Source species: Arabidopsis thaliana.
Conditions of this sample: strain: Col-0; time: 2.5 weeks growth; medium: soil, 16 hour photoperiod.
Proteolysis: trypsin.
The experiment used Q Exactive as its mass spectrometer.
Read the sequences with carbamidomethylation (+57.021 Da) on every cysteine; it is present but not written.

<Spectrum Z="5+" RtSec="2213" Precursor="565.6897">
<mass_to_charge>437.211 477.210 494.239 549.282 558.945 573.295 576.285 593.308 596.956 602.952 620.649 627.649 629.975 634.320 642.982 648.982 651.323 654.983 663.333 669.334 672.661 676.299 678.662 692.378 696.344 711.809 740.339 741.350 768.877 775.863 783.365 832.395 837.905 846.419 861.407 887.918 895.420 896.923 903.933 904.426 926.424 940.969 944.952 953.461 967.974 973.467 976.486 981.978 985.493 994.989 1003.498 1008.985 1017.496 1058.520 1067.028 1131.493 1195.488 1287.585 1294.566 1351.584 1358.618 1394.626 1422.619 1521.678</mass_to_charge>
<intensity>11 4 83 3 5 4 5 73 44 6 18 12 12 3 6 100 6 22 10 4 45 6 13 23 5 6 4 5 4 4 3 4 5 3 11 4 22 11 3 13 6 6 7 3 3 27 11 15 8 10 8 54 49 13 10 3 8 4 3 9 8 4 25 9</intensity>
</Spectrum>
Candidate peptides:
- QIELKPGFLM(ox)EHDHDVGAVVVGFDR (confidence 0.90)
Elemental formula: C126H194N34O38S; Error: +3.8 ppm; Explained intensity: 49%; Stretches of unproven order: Q1-P6, G7-H14, F23-R25
Fragment assignments:
437.211 y3
477.210 y4-NH3
494.239 y4
576.285 y5-NH3
593.308 y5
602.952 b15 3+
654.983 b17 3+
678.662 b18 3+
692.378 y6
768.877 b13-H2O 2+
837.905 b14-NH3 2+
846.419 b14 2+
895.420 b15-NH3 2+
903.933 b15 2+
944.952 b16-NH3 2+
953.461 b16 2+
973.467 b17-NH3 2+
981.978 b17 2+
1008.985 b18-NH3 2+
1017.496 b18 2+
1058.520 y19 2+
1067.028 b19 2+